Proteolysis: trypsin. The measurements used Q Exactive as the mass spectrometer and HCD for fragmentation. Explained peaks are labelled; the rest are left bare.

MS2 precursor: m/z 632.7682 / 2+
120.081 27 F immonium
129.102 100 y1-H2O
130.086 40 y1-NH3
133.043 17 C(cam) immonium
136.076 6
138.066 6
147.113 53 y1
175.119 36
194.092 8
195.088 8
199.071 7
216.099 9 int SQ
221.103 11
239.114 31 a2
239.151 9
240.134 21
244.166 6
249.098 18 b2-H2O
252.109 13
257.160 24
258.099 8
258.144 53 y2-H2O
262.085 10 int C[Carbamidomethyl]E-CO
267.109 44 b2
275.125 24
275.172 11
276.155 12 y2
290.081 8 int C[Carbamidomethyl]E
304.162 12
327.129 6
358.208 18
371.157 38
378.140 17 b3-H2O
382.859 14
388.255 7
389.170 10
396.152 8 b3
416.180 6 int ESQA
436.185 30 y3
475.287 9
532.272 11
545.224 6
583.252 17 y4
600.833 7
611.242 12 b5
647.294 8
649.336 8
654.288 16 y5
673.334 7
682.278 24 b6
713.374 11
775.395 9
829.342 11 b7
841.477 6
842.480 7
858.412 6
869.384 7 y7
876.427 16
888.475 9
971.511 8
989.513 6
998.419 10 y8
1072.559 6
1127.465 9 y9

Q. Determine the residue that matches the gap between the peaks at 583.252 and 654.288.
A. The distance between the peaks is 71.036, which fits the residue mass of alanine (A), 71.037.

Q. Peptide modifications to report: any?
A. Yes. Mods: carbamidomethylation on C8.

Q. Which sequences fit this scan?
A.
1. HEESQAFC[Carbamidomethyl]EK: very strong